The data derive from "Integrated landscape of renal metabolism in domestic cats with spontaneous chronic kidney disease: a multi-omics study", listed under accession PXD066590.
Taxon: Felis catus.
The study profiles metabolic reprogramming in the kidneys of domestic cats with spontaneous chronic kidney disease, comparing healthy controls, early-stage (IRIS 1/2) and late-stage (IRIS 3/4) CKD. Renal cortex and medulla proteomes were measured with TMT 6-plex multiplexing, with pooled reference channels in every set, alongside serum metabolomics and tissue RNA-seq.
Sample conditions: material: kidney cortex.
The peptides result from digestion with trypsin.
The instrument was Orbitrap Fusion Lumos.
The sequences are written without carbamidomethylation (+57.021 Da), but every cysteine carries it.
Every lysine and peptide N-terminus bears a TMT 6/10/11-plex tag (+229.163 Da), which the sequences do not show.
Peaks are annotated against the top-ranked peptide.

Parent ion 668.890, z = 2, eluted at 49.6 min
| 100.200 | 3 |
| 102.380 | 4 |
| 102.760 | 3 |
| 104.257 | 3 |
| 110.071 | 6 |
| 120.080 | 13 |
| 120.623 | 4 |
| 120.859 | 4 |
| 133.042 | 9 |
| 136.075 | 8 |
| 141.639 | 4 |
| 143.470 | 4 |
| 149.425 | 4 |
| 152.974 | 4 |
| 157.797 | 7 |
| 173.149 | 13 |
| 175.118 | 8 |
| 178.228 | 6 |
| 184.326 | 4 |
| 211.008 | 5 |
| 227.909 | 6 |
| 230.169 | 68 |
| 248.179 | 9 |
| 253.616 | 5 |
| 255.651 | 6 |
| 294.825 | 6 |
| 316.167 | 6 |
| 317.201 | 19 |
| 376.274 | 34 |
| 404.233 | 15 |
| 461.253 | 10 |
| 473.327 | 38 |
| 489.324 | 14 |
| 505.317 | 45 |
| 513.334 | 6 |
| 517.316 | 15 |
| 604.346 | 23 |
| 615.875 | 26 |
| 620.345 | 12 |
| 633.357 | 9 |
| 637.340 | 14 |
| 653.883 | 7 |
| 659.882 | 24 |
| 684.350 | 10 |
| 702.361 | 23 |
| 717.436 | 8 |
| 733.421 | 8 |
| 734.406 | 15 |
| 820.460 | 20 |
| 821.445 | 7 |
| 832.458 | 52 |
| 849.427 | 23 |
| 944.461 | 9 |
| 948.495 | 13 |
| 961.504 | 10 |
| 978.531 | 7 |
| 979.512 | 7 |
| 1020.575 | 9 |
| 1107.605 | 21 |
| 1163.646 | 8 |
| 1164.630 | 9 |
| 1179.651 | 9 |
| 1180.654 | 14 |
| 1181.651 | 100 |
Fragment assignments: 376.274 = y1 +K; 505.317 = y2 +E; 620.345 = y3 +D; 733.421 = y4 +I; 820.460 = y5 +S; 1020.575 = y7 +SL; 317.201 = b1 +S; 404.233 = b2 +S; 517.316 = b3 +L; 604.346 = b4 +S; 717.436 = b5 +I; 832.458 = b6 +D; 961.504 = b7 +E; 489.324 = a3; 659.882 = p-H2O++; 230.169 = intact tag
Best hit: SSLSIDEK, 0.99
Mods: only the fixed ones
Elemental formula: C52[13C]8H103N11[15N]2O20
Explained intensity: 41%
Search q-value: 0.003
Protein's organism: Felis catus